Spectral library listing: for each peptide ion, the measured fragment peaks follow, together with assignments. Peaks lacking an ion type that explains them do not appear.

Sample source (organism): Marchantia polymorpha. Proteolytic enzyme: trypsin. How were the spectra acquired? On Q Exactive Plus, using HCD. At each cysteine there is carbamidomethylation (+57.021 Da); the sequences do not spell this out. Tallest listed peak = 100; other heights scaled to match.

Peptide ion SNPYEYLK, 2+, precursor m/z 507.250
129.1021 30 y1-H2O / 130.0860 17 y1-NH3 / 136.0756 24 Imm-Y
147.1125 38 y1 / 174.0868 13 a2 / 185.0554 35 b2-NH3
202.0817 51 b2 / 260.1958 10 y2 / 390.1642 25 internal PYE
406.7116 98 y6^2 / 423.2591 15 y3 / 552.3016 20 y4
553.2285 23 internal PYEY / 666.3124 9 internal PYEYL / 715.3647 30 y5
812.4163 100 y6
Probability: 0.99

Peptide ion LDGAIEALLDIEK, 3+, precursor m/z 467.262
102.0551 45 Imm-E / 129.1017 20 y1-H2O / 130.0859 9 y1-NH3
147.1118 31 y1 / 157.1327 18 internal AI-CO / 185.1279 18 internal AI
201.1219 18 a2 / 229.1169 26 b2 / 243.1325 15 internal IE
244.0912 42 internal DGA / 258.1437 32 a3 / 276.1548 38 y2
286.1381 21 b3 / 314.1699 10 internal AIE / 329.1794 23 a4
339.1652 11 b4-H2O / 342.2003 25 internal LLD / 357.1743 48 b4
389.2371 29 y3 / 470.2582 17 b5 / 504.2675 67 y4
599.3020 18 b6 / 617.3466 100 y5 / 670.3320 12 b7
730.4261 22 y6 / 801.4662 28 y7
Probability: 0.99

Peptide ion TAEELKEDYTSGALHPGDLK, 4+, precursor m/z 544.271
102.0551 8 Imm-E / 110.0714 36 Imm-H / 129.1021 53 y1-H2O
130.0860 11 y1-NH3 / 136.0754 29 Imm-Y / 145.0968 100 a2
147.1124 24 y1 / 155.0811 4 b2-H2O / 173.0916 49 b2
201.0863 8 internal AE / 231.0967 4 internal EE-CO / 241.0808 3 internal EE-H2O
242.1861 11 y2-H2O / 259.0917 11 internal EE / 260.1960 60 y2
270.1079 11 internal PGD / 302.1342 3 b3 / 330.1280 5 internal AEE
333.6803 5 y6^2 / 383.1915 5 internal PGDL / 407.1665 6 internal HPGD
431.1739 3 b4 / 454.2546 7 y9^2 / 497.7677 10 y10^2
511.2853 3 y5-H2O / 529.2963 46 y5 / 548.2909 6 y11^2
581.9644 4 y16^3 / 666.3562 13 y6 / 667.9963 7 y18^3
668.3298 9 y18^3 13C / 687.3338 5 y13^2 / 691.6693 4 y19^3
742.8495 7 y14-H2O^2 / 779.4336 5 y7 / 815.9044 5 y15^2
871.8997 7 b16^2 / 907.4874 6 y9 / 916.4165 5 b8
994.5302 9 y10 / 1095.5662 3 y11
Probability: 0.99

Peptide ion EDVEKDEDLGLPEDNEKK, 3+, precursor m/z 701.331
102.0553 4 a1 / 129.1021 16 y1-H2O / 130.0863 5 y1-NH3
143.1179 4 internal LG-CO / 147.1123 9 y1 / 171.1120 3 internal LG
199.1074 4 internal PE-CO / 217.0813 2 a2 / 227.0655 5 b2-H2O
227.1014 5 internal PE / 229.1184 3 internal VE / 244.1288 6 internal KD
245.0761 8 b2 / 275.2068 6 y2 / 326.1345 4 b3-H2O
339.2038 3 internal VEK-H2O / 342.1309 4 internal PED / 357.2125 4 internal VEK
421.2064 5 y7-H2O^2 / 430.2101 78 y7^2 / 455.1768 3 b4-H2O
486.7551 3 y8^2 / 518.2935 6 y4 / 585.2150 10 internal PEDNE
633.3194 9 y5 / 713.3076 9 internal PEDNEK / 716.3104 3 b6
762.3580 9 y6 / 841.4062 4 y7-H2O / 859.4129 100 y7
942.3635 8 b8-H2O / 960.3681 10 b8 / 972.5003 3 y8
1029.5193 8 y9 / 1112.4730 11 b10-H2O / 1130.4829 28 b10
1243.5649 5 b11
Probability: 0.99